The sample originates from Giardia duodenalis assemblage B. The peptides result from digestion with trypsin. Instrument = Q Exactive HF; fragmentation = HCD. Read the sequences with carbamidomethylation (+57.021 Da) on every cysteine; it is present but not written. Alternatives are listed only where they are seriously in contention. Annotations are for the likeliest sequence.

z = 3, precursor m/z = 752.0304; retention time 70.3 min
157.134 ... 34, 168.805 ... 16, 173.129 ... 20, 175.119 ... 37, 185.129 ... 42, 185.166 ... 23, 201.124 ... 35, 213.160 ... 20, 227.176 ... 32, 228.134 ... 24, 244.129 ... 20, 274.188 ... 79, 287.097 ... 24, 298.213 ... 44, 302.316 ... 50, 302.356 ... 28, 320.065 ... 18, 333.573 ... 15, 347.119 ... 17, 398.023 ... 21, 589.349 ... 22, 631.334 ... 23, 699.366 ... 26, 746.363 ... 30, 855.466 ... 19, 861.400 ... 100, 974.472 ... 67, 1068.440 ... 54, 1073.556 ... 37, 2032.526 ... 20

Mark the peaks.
{"y1": 175.119, "int IV-CO": 185.166, "int IV": 213.160, "int KD": 244.129, "y2": 274.188, "b3": 287.097, "y5": 631.334, "y6": 746.363, "y7": 861.400, "y8": 974.472, "b9": 1068.440, "y9": 1073.556}

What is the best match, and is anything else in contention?
NGDYKDLMMIVLDDEIDVR (99%)

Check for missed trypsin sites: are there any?
The count is 1, after K5.

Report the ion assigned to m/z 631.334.
The ion observed at m/z 631.334 is y5. It represents the last 5 residues (EIDVR), charge 1+.

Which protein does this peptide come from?
Alpha-7.2 giardin (QR46_4330, A0A132NNN3), residues 58 to 76.

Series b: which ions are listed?
b3 and b9.